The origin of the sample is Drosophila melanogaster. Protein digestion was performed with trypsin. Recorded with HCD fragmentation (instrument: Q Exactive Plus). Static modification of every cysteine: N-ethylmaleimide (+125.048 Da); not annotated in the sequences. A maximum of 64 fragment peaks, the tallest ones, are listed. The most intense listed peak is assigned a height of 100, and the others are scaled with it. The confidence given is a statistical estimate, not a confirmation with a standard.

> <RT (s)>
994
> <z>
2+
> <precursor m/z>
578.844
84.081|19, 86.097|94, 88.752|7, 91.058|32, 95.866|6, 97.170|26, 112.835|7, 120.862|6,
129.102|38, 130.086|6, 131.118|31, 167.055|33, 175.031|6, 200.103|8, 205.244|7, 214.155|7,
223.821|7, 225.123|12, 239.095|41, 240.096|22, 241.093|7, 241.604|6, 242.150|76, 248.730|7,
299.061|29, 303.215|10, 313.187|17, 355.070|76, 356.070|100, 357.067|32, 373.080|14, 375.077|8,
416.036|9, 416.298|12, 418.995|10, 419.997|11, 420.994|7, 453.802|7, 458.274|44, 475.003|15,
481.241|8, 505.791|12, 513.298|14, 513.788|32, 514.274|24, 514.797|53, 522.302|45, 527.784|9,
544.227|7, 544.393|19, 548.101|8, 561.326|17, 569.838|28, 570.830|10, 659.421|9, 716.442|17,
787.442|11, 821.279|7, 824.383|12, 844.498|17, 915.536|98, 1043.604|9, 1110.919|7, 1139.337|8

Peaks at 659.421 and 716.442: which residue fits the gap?
The spacing of 57.021 matches glycine (G), whose residue mass is 57.021.

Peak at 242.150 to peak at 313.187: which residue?
The residue matching the gap of 71.037 is alanine (A), residue mass 71.037.

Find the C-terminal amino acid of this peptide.
Lysine, symbol K.

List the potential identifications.
IQAQGDKIRK
Probability correct: 0.99

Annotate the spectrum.
  84.081 immonium K-NH3
  86.097 immonium L/I
  129.102 y1-H2O
  130.086 y1-NH3
  200.103 int. QA
  214.155 a2
  225.123 b2-NH3
  242.150 b2
  303.215 y2
  313.187 b3
  416.298 y3
  458.274 y8++
  481.241 b5-NH3
  505.791 b9++
  513.298 y9-H2O++
  513.788 y9-NH3++
  522.302 y9++
  544.393 y4
  569.838 p-H2O++
  659.421 y5
  716.442 y6
  844.498 y7
  915.536 y8
  1043.604 y9

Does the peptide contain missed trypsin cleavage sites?
2 altogether: after K7 and R9.

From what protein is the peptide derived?
Bifunctional glutamate/proline--tRNA ligase (GluProRS, P28668), residues 1052 to 1061 (shared; other genes: 1).

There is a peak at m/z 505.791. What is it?
Assignment for m/z 505.791: b9++, i.e. the first 9 residues (IQAQGDKIR), charge 2+.